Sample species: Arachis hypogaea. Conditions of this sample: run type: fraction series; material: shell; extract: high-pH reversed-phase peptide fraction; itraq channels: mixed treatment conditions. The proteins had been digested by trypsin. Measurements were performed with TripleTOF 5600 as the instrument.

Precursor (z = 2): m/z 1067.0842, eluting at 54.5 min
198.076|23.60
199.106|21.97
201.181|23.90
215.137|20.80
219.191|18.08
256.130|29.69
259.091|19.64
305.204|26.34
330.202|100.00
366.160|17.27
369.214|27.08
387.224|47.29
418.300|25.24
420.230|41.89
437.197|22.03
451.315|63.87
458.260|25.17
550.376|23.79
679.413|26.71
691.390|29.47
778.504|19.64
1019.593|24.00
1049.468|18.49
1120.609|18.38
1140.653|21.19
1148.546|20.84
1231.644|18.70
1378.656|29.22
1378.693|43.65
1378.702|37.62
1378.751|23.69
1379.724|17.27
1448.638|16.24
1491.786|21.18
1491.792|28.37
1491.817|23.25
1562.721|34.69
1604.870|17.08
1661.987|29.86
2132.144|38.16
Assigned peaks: 330.202 y3, 387.224 y4, 458.260 y5, 418.300 b1, 691.390 b4, 1120.609 b8, 1378.702 b10, 1491.786 b11, 1604.870 b12, 215.137 y2-H2O, 369.214 y4-H2O, 1231.644 b9-H2O, 256.130 GPT internal
Match: [iTRAQ8plex]-IGTDQSLTEEILAAGPTL
Confidence in the match: high
Could also be: -
Mods: an iTRAQ 8-plex tag on the N-terminus | Formula: C86[13C]7H157N22[15N]O33 | Monoisotopic mass: 2132.1519 Da | Precursor mass error: +0.9 ppm | Share of listed intensity explained: 37% | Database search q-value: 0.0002 | Observed mass: 2132.154 Da | Residues whose order the peaks leave open: G2-D4, Q5-T8, P16-L18